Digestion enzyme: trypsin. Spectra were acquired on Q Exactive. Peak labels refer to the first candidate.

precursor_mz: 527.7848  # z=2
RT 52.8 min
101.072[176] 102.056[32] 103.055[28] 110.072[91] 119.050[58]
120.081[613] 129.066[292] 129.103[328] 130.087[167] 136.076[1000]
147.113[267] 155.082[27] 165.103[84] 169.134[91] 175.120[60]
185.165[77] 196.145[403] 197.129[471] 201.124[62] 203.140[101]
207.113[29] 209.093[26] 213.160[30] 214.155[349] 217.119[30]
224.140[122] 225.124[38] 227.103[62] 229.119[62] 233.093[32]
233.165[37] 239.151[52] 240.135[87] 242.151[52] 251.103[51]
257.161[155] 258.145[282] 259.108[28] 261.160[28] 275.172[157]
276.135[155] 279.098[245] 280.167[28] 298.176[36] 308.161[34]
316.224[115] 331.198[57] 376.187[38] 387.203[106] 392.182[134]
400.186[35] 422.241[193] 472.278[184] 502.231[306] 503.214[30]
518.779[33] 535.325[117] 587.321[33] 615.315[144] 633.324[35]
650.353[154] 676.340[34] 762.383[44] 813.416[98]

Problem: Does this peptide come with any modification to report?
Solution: No, there is none to report.

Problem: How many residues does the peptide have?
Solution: 8 residues in total.

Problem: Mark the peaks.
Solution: 101.072 [a1], 120.081 [imm(F)], 129.103 [y1-H2O], 130.087 [y1-NH3], 136.076 [imm(Y)], 147.113 [y1], 201.124 [internal DI-CO], 214.155 [a2], 224.140 [b2-H2O], 225.124 [b2-NH3], 229.119 [internal DI], 233.165 [internal IF-CO], 242.151 [b2], 251.103 [internal YD-CO], 257.161 [y2-H2O], 258.145 [y2-NH3], 261.160 [internal IF], 275.172 [y2], 276.135 [internal FQ], 279.098 [internal YD], 376.187 [internal DIF], 387.203 [b3-H2O], 392.182 [internal IYD], 422.241 [y3], 502.231 [b4-H2O], 503.214 [b4-NH3], 518.779 [prec-H2O²⁺], 535.325 [y4], 615.315 [b5-H2O], 633.324 [b5], 650.353 [y5], 762.383 [b6-H2O], 813.416 [y6]

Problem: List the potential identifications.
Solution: QIYDIFQK (confidence 0.99)